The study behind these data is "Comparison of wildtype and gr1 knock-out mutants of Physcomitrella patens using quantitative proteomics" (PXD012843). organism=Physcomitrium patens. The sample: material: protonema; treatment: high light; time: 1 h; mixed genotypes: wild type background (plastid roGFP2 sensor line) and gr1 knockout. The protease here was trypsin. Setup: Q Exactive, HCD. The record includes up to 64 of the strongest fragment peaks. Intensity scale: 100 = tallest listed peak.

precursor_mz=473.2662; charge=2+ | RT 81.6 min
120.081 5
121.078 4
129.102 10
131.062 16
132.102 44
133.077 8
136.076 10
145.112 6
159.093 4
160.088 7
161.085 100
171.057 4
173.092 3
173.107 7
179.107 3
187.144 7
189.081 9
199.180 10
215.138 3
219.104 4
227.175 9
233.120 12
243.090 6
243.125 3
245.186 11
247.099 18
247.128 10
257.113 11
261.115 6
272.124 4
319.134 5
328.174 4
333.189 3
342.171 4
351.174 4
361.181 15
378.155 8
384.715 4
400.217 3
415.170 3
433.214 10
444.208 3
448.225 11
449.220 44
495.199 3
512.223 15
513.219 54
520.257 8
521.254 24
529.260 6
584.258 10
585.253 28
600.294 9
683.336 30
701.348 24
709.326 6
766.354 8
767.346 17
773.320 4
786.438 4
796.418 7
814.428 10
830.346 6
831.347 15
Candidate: KEAAEATLL [firm]
Modified residues: none
Elemental formula: C41H72N10O15
Precursor error: -0.0 ppm
Intensity explained: 22%
Bonds covered: 5 of 8
Order taken from the database: K1-A4
Assignments:
y1+ +L: 132.10
y2+ +L: 245.19
b4+: 400.22
b5+ +E: 529.26
b6+ +A: 600.29
b7+ +T: 701.35
b7++: 351.17
b8+ +L: 814.43
y2-H2O+: 227.18
b7-H2O+: 683.34
b7-H2O++: 342.17
b8-H2O+: 796.42
a8+: 786.44